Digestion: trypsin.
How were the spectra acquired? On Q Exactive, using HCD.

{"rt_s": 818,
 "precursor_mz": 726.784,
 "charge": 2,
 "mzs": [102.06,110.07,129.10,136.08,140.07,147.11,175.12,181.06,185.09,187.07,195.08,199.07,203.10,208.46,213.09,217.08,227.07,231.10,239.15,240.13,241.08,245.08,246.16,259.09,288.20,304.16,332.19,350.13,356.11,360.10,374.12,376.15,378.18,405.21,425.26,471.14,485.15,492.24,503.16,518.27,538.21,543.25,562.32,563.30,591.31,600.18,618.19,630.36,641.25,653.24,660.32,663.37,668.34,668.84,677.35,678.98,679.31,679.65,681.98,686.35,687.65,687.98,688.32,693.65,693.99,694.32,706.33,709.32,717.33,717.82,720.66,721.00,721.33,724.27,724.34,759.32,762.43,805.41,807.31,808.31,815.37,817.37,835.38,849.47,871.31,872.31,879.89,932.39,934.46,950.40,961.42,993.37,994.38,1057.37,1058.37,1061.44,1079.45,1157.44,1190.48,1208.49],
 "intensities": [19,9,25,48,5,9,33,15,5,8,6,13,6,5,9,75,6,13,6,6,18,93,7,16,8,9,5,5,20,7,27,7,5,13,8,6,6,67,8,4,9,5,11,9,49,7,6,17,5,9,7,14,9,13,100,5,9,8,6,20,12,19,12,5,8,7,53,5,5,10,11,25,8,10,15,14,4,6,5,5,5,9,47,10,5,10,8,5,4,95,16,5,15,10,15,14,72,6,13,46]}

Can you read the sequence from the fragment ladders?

Precursor record: m/z 726.784 | charge 2+ | neutral mass 1451.553 Da.

The y ions, taken from the C-terminus, build up from water plus a proton (19.018):
y1 175.12: +156.10 = R
y2 304.16: +129.04 = E
y3 405.21: +101.05 = T
y4 492.24: +87.03 = S
y5 591.31: +99.07 = V
y6 706.33: +115.02 = D
y7 835.38: +129.05 = E
y8 950.40: +115.02 = D
y9 1079.45: +129.05 = E
y10 1208.49: +129.04 = E
From the final y ion to the whole peptide (MH+): 244.07 = possibly D + E, or M(+15.99) + P (order not shown)

b series, N-terminal residue first, counted from a proton (1.007):
b2 245.08: +244.07 = possibly D + E, or M(+15.99) + P (order not shown)
b3 374.12: +129.04 = E
b4 503.16: +129.04 = E
b5 618.19: +115.03 = D

That gives [gap 244.07]EEDEDVSTER; these steps do not settle the rest.

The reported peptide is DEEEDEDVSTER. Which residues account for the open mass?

DE accounts for the 244.07 gap (calc. 244.070).
The peptide's calculated mass is 1451.554 Da.

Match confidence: very strong, 99%
Peak identities: 175.12 = y(1), 304.16 = y(2), 405.21 = y(3), 492.24 = y(4), 591.31 = y(5), 706.33 = y(6), 835.38 = y(7), 950.40 = y(8), 1079.45 = y(9), 1208.49 = y(10), 245.08 = b(2), 374.12 = b(3), 503.16 = b(4), 618.19 = b(5), 817.37 = y(7)-H2O, 932.39 = y(8)-H2O, 1061.44 = y(9)-H2O, 1190.48 = y(10)-H2O, 227.07 = b(2)-H2O, 356.11 = b(3)-H2O, 485.15 = b(4)-H2O, 600.18 = b(5)-H2O, 217.08 = a(2), 203.10 = int. TE-CO, 213.09 = int. TE-H2O, 231.10 = int. TE, 241.08 = int. EE-H2O, 259.09 = int. EE, 360.10 = int. DED, 102.06 = immonium E